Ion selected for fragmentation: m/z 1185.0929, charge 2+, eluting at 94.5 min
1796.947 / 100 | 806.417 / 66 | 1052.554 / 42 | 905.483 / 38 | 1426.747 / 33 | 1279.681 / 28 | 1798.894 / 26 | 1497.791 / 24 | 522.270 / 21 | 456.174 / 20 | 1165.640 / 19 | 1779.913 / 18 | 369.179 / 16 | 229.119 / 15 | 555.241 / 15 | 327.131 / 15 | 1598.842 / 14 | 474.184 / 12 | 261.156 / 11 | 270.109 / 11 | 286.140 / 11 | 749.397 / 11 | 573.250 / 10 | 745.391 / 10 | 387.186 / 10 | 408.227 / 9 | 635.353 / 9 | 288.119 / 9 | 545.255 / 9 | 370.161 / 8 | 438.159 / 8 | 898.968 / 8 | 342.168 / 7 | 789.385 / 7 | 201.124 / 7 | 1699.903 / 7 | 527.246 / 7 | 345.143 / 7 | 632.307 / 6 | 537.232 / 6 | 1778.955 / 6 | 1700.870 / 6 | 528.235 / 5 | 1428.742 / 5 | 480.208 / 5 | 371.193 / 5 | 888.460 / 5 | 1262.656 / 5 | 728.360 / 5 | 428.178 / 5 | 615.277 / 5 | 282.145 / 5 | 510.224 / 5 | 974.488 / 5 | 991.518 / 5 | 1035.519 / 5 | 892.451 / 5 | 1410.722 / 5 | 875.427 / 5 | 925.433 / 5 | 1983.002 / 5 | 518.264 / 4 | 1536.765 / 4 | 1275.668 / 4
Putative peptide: VEGTE[Carbamidomethyl]PTTAFNLFVGNLNFNK
Confidence: highly likely, 90%
Could also be: nothing close
Mods: carbamidomethylation on E5
Precursor mass error: +0.6 ppm
Intensity explained: 78%
Bonds covered: 18 of 20
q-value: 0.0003
Taxon: Homo sapiens
Marked peaks:
201.124 a2
229.119 b2
261.156 y2
270.109 int(TE[Carbamidomethyl]-H2O)
286.140 b3
288.119 int(TE[Carbamidomethyl])
327.131 int(GTE[Carbamidomethyl]-H2O)
345.143 int(GTE[Carbamidomethyl])
369.179 b4-H2O
371.193 int(PTTA)
387.186 b4
408.227 y3
474.184 int(EGTE[Carbamidomethyl])
518.264 int(PTTAF)
522.270 y4
545.255 a5
555.241 b5-H2O
573.250 b5
632.307 int(PTTAFN)
635.353 y5
749.397 y6
789.385 y7-NH3
806.417 y7
888.460 y8-NH3
898.968 y16(2+)
905.483 y8
925.433 b9-H2O
1035.519 y9-NH3
1052.554 y9
1165.640 y10
1262.656 y11-NH3
1279.681 y11
1426.747 y12
1497.791 y13
1598.842 y14
1699.903 y15
1779.913 y16-NH3
1796.947 y16
1983.002 y17

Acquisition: Species of origin: Homo sapiens. Sample conditions: material: anti-Flag immunoprecipitate from whole-cell lysate; extract: Flag affinity pull-down, SDS-PAGE gel bands. The proteins had been digested by trypsin. The spectra come from Q Exactive HF, and fragmentation was by HCD.